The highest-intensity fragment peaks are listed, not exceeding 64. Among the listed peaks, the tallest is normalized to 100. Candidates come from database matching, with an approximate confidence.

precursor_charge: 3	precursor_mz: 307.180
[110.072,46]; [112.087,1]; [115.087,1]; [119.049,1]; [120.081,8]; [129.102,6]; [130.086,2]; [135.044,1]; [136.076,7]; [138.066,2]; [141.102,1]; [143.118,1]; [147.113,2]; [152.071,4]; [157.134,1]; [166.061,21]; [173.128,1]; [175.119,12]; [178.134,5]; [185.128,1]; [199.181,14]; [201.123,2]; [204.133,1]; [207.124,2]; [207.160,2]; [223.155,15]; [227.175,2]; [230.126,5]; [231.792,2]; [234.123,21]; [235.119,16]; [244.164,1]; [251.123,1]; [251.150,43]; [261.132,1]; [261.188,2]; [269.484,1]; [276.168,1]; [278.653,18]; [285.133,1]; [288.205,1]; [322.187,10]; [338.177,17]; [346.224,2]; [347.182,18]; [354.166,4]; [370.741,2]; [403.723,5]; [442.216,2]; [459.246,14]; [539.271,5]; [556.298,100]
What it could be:
1) LLHPHFR (prob. 99%)
Molecular formula: C44H66N14O8 | Calculated monoisotopic mass: 918.5188 Da | Explained intensity: 75%
Fragment assignments: 556.298 y4, 110.072 imm. H, 251.150 int(LH), 347.182 y5^2+, 278.653 y4^2+, 235.119 int(HP), 223.155 int(LH-28), 459.246 y3, 199.181 a2, 175.119 y1, 322.187 y2, 120.081 imm. F, 403.723 y6^2+, 230.126 y3^2+, 539.271 y4-17, 207.124 int(HP-28), 231.792 y5^3+, 227.175 b2, 442.216 y3-17, 346.224 b3-18, 112.087 imm. R-17, 285.133 int(HF), 269.484 y6^3+

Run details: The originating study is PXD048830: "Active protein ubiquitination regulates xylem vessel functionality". Sample species: Arabidopsis thaliana. Recorded for this sample: material: seedling; treatment: dexamethasone (DEX); dose: 10 uM; time: 6 h; medium: Murashige and Skoog medium; extract: ubiquitin remnant (K-ε-GG) peptide immunoprecipitation. Digestion protease: trypsin. Spectra were recorded on Q Exactive Plus using HCD fragmentation.